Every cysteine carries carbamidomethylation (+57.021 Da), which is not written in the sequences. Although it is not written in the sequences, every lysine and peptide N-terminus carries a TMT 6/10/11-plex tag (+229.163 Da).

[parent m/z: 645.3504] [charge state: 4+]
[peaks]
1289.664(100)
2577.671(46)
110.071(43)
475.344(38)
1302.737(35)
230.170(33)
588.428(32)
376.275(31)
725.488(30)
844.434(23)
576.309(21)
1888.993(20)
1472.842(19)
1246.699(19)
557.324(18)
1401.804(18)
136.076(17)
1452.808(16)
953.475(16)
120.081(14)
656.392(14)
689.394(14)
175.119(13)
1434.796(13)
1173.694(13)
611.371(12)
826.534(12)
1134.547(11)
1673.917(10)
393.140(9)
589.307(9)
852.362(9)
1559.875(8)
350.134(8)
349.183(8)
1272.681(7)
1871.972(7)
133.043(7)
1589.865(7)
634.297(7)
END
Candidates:
1) TEELNKEVASNSELVQSSR | 0.99
Modified residues: only the fixed ones | Elemental formula: C102[13C]8H186N28[15N]2O40 | Calculated mass: 2577.3652 Da | Mass error: +2.8 ppm | Share of listed intensity explained: 26% | Backbone bonds with an ion: 11 of 18 | Protein match: Keratin, type I cytoskeletal 16 (KRT16, P08779)
Marked peaks: 175.12 is y1, 230.17 is intact tag, 349.18 is y3, 576.31 is y5, 589.31 is b3, 689.39 is y6, 1173.69 is b6, 1302.74 is b7, 1401.80 is b8, 1472.84 is b9, 1559.88 is b10, 1673.92 is b11, 1871.97 is b13-H2O

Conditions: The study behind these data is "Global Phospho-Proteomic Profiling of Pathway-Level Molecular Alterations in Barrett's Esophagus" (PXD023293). The sample comes from Homo sapiens. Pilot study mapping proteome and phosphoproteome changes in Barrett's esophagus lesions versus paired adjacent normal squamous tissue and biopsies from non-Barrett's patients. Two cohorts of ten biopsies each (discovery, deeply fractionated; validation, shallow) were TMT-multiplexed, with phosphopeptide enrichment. Experimental condition: material: esophageal biopsy; multiplexed: Barrett's esophagus, paired adjacent normal and non-Barrett's control biopsies. Digestion was done with trypsin. The experiment used Q Exactive HF-X as its mass spectrometer. Fragment peaks have been charge-reduced to 1+ wherever their charge could be determined.